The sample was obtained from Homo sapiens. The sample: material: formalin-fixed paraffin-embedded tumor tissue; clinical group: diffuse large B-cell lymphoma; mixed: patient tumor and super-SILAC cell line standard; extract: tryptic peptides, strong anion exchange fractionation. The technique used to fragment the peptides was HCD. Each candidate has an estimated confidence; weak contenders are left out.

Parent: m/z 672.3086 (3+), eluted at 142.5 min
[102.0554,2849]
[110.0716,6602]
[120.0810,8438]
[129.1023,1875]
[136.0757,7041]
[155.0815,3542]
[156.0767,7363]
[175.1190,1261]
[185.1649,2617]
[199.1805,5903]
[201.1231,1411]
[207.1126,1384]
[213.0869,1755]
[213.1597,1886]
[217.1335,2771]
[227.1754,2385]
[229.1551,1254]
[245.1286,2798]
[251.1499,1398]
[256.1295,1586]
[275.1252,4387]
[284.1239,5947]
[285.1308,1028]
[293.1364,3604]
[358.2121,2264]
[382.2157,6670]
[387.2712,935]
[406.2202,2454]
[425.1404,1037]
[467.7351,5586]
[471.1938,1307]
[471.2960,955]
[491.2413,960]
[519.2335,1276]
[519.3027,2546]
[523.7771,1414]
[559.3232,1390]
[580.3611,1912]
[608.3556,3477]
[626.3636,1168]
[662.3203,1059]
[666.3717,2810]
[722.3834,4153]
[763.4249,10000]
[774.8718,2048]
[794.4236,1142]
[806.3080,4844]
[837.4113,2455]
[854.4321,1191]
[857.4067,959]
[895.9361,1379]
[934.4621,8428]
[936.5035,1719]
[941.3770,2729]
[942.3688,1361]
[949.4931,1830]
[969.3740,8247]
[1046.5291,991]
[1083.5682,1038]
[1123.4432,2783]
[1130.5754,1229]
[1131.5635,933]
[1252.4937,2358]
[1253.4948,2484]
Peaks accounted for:
156.0767 y1 +H
293.1364 y2 +H
406.2202 y3 +L
519.3027 y4 +I
666.3717 y5 +F
763.4249 y6 +P
382.2157 y6^2
949.4931 y8 +GE
1046.5291 y9 +P
523.7771 y9^2
519.2335 b4
806.3080 b7 +N[Deamidated]GD
969.3740 b8 +Y
1123.4432 b10 +PG
1252.4937 b11 +E
275.1252 y2-H2O
207.1126 a2
491.2413 a4
941.3770 a8
155.0815 PG internal
199.1805 IL-CO internal
217.1335 PF-CO internal
227.1754 IL internal
245.1286 PF internal
251.1499 LH internal
284.1239 PGE internal
358.2121 PFI internal
425.1404 HN[Deamidated]GD internal
471.2960 PFIL internal
608.3556 PFILH internal
102.0554 imm(E)
110.0716 imm(H)
120.0810 imm(F)
136.0757 imm(Y)
1253.4948 b11 M+1
ID: AYFHN[Deamidated]GDYPGEPFILHH
Estimated confidence: confident
Other possibilities: nothing close
PTMs: deamidation on N5
Formula: C96H123N23O26
Monoisotopic mass: 2013.9010 Da
Backbone bonds with an ion: 11 of 16
From protein: Receptor-type tyrosine-protein phosphatase C (PTPRC, P08575)
Stretches of unproven order: A1-H4, N5-D7